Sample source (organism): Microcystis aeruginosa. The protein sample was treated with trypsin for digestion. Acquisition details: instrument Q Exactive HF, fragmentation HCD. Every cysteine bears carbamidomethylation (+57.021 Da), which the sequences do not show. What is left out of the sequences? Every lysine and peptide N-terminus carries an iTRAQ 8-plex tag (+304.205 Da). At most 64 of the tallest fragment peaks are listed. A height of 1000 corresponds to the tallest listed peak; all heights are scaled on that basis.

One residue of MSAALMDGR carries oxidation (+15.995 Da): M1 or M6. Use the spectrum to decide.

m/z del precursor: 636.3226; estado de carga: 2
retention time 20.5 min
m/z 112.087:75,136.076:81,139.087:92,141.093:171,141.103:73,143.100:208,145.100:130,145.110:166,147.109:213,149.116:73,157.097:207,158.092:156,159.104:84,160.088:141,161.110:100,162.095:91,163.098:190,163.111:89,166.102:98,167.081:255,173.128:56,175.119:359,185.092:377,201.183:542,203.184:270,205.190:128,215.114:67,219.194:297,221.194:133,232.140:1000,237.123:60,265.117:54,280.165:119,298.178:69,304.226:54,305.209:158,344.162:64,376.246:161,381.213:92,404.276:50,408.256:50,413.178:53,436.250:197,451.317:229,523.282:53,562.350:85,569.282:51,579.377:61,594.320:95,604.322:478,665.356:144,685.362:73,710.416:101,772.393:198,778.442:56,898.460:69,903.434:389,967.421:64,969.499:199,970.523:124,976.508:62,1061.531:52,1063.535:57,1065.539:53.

The modification is located at M6, i.e. MSAALM[Oxidation]DGR. What is seen for b1 at 436.250, b3 at 594.320 and b4 at 665.356 fits M6 and does not fit M1.

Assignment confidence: 99%
Annotation: 112.087 -> immonium R-17; 158.092 -> y1-17; 175.119 -> y1; 215.114 -> y2-17; 232.140 -> y2; 305.209 -> intact tag; 408.256 -> a1; 436.250 -> b1; 523.282 -> b2; 594.320 -> b3; 604.322 -> parent-64^2; 665.356 -> b4; 685.362 -> y7-64; 772.393 -> y8-64; 778.442 -> b5; 976.508 -> b7-64